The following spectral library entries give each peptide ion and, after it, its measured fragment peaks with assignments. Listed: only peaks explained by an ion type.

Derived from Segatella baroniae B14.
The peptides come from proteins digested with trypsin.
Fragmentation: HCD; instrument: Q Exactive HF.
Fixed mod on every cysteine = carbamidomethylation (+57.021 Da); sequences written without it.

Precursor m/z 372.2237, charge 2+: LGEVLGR
72.081 Th / 100 = Imm-V;
86.097 Th / 56 = Imm-L/I;
102.055 Th / 3 = Imm-E;
143.118 Th / 3 = a2+;
171.114 Th / 7 = b2+;
175.119 Th / 4 = y1+;
232.140 Th / 3 = y2+;
300.155 Th / 3 = b3+;
345.224 Th / 6 = y3+;
444.293 Th / 7 = y4+;
573.334 Th / 4 = y5+;
630.357 Th / 10 = y6+
Assignment confidence: high

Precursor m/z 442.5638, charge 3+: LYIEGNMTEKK
104.053 Th / 4 = Imm-M;
129.102 Th / 28 = y1-H2O+;
130.086 Th / 8 = y1-NH3+;
136.076 Th / 100 = Imm-Y;
147.113 Th / 12 = y1+;
249.160 Th / 36 = a2+;
275.208 Th / 6 = y2+;
277.154 Th / 7 = b2+;
459.721 Th / 6 = y8-H2O++;
468.727 Th / 4 = y8++;
505.298 Th / 6 = y4+;
525.273 Th / 4 = y9++;
807.402 Th / 15 = y7+;
918.434 Th / 4 = y8-H2O+;
936.445 Th / 16 = y8+
Assignment confidence: high